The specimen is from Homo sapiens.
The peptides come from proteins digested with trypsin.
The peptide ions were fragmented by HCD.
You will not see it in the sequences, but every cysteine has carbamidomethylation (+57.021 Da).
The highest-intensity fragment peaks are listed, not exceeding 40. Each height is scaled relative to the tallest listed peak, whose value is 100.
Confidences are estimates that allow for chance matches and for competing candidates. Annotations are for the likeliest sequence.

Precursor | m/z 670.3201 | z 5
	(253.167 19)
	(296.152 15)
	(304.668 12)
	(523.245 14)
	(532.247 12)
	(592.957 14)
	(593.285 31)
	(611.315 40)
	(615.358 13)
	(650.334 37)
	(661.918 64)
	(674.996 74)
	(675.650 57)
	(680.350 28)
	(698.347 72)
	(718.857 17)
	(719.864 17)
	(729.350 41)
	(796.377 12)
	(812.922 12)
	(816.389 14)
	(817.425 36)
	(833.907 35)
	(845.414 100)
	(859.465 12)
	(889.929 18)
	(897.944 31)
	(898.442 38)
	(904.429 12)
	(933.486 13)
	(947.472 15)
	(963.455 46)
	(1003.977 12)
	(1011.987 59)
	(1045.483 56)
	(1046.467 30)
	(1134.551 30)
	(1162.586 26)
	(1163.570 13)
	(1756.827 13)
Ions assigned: 304.668 [y4²⁺], 933.486 [y7], 1162.586 [y9], 650.334 [y10²⁺], 718.857 [y11²⁺], 833.907 [y13²⁺], 897.944 [y14²⁺], 963.455 [y15²⁺], 1011.987 [y16²⁺], 674.996 [y16³⁺], 729.350 [y17³⁺], 611.315 [b5], 698.347 [b6], 845.414 [b7], 532.247 [b9²⁺], 296.152 [y4-NH3²⁺], 1134.551 [y18-NH3²⁺], 253.167 [b2-NH3], 1045.483 [b9-H2O], 1046.467 [b9-NH3], 523.245 [b9-H2O²⁺], 817.425 [a7], 898.442 [y14²⁺ isotope]
Sequence: LRPEDSFMSVYPMQTEHHQTPLDYNRR
Confidence: 0.99
Other contenders: none close
Modified residues: none; Elemental formula: C145H219N43O45S2; Calculated monoisotopic mass: 3346.5612 Da; Error: +0.9 ppm; Matched intensity: 71%; Source protein: Cohesin subunit SA-2 (STAG2, Q8N3U4); Position in protein: 1132-1158; Order not shown by the fragments: L1-D5, M8-S9, T15-E16, Q19-T20, P21-D23, Y24-R27